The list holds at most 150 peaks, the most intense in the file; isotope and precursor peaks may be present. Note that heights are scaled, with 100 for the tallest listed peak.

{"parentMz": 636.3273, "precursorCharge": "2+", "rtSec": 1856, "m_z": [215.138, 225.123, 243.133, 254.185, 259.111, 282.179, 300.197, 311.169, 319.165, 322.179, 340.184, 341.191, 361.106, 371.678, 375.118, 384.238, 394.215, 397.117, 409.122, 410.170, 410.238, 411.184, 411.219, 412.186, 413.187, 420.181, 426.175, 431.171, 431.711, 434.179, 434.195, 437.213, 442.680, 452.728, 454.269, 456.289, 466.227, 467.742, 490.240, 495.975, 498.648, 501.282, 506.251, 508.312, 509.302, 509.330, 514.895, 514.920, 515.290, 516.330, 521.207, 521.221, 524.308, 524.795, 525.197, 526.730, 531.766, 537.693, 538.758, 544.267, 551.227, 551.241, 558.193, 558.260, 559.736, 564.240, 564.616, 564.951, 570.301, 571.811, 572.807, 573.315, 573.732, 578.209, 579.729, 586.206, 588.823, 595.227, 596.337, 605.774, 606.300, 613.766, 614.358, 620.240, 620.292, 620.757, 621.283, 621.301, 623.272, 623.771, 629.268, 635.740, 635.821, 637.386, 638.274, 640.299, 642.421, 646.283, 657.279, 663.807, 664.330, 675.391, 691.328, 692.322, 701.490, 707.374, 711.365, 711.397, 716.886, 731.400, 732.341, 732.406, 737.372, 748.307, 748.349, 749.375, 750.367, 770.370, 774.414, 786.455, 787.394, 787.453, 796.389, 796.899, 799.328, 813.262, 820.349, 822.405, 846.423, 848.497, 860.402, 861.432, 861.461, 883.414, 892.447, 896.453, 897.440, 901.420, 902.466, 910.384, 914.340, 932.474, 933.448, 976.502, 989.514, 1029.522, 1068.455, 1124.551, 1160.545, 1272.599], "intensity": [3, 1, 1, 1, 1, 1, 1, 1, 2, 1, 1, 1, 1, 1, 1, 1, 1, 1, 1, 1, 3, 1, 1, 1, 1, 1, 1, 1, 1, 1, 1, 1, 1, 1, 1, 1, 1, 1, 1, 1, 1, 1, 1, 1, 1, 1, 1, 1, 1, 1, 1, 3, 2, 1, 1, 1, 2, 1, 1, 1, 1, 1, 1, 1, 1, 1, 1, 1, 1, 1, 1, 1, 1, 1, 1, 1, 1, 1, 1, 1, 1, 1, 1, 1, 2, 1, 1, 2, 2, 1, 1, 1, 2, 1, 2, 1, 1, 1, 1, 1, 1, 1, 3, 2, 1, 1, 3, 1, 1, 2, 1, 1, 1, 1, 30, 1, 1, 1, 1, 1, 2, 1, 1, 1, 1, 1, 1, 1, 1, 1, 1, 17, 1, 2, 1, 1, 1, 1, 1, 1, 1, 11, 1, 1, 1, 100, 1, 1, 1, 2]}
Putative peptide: EIPAIGAVSDGDK
Posterior probability: 99%
Formula: C54H90N14O21
Intensity explained: 61%
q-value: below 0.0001
Protein match: Dihydrolipoyl dehydrogenase (CCNA_01805, A0A0H3C955)
Organism: Caulobacter vibrioides
Measured neutral mass: 1270.640 Da
Peak labels: y3 319.165; y5 521.221; y6 620.292; y7 691.328; y8 748.349; y9 861.432; y10 932.474; y11 1029.522; y12(2+) 571.811; b2 243.133; b3 340.184; b5 524.308; b2-18 225.123; b3-18 322.179; a2 215.138; internal IPA 282.179; internal SDGD 375.118; internal PAIGA 410.238

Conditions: Organism(s): Caulobacter vibrioides NA1000. Experimental condition: strain: NA1000; medium: PYE. Digestion: trypsin. Mass spectrometer used: timsTOF Pro.